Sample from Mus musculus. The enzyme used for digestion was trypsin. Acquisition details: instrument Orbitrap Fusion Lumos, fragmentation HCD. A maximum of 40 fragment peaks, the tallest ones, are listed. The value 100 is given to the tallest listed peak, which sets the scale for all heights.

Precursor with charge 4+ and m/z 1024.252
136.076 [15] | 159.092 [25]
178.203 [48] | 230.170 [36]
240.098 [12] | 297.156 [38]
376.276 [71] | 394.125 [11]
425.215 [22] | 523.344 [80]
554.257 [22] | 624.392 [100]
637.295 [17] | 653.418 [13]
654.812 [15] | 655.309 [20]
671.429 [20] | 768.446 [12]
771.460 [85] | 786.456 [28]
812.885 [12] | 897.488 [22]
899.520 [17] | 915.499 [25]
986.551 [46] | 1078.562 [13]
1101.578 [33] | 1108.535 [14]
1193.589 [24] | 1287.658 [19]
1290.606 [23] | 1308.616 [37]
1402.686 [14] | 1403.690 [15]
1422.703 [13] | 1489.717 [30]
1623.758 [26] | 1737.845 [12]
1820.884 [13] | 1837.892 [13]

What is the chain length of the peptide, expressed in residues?
The peptide has 31 residues.

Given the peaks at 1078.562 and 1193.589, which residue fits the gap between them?
The gap is 115.027, which matches aspartate (D), residue mass 115.027.

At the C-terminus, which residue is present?
Lysine, symbol K.

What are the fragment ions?
* 376.276 = y(1)
* 523.344 = y(2)
* 624.392 = y(3)
* 771.460 = y(4)
* 899.520 = y(5)
* 986.551 = y(6)
* 1101.578 = y(7)
* 1287.658 = y(8)
* 1402.686 = y(9)
* 1489.717 = y(10)
* 671.429 = b(4)
* 786.456 = b(5)
* 915.499 = b(6)
* 1078.562 = b(7)
* 1193.589 = b(8)
* 1308.616 = b(9)
* 654.812 = b(9)^2
* 1623.758 = b(12)
* 1837.892 = b(14)
* 653.418 = b(4)-H2O
* 768.446 = b(5)-H2O
* 897.488 = b(6)-H2O
* 1290.606 = b(9)-H2O
* 1403.690 = b(10)-H2O
* 297.156 = int PAQ
* 394.125 = int YDD
* 425.215 = int PAQQ
* 554.257 = int PAQQE
* 655.309 = int PAQQET
* 136.076 = immonium Y
* 159.092 = immonium W
* 230.170 = whole tag

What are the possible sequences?
EALK(tmt)DEYDDLSDLTPAQQETLSDWDSQFTFK(tmt)
P(correct): 0.99

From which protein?
Membrane-associated progesterone receptor component 1 (Pgrmc1, O55022), residues 133 to 163.

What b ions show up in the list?
b4, b5, b6, b7, b8, b9, b12 and b14.

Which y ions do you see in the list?
y1, y2, y3, y4, y5, y6, y7, y8, y9 and y10.